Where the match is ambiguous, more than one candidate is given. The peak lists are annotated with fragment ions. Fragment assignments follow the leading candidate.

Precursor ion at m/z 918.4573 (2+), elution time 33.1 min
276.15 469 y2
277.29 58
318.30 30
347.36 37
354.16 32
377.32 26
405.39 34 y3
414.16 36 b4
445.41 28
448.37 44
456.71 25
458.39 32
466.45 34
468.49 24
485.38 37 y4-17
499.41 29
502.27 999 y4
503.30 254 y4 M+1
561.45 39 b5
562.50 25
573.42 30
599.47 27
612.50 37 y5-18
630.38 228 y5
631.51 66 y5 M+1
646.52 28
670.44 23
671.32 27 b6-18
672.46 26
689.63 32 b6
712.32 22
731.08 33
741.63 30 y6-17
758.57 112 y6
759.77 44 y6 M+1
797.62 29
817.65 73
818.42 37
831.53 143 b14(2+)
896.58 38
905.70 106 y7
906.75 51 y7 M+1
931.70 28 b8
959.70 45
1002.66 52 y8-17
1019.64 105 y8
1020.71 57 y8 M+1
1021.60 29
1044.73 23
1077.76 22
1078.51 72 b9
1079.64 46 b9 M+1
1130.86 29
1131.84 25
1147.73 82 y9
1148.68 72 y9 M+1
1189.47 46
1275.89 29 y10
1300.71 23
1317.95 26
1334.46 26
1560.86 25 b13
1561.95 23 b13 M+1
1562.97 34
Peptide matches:
1. AINDFQQNFQKPETR: confident, 99%
Mods: none
Chemical formula: C80H122N24O26
Precursor mass error: +2.1 ppm
Bonds covered: 11 of 14
Protein: RIB43A-like with coiled-coils protein 2 (Ribc2, Q9D4Q1)
Location: 93-107
Precursor neutral mass: 1834.900 Da
Order not shown by the fragments: A1-D4

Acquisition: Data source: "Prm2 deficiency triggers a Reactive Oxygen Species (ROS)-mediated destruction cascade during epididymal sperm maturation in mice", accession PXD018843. Taxonomy: Mus musculus. The study asks how loss of protamine 2 causes secondary sperm defects in mice. Epididymal sperm proteomes of Prm2-deficient, heterozygous and wild-type males were compared by label-free quantitative proteomics. Sperm lysed in RIPA with DTT; SDS-PAGE, lanes cut into 12 fractions, in-gel tryptic digestion; nanoAcquity LC on HSS-T3 C18 column coupled to LTQ Orbitrap Elite; label-free quantification. Enzymatic digestion was performed using trypsin. The peptide ions were fragmented by CID; the mass spectrometer was LTQ Orbitrap Elite. Fragments were measured at unit resolution, so match them within 0.5 m/z.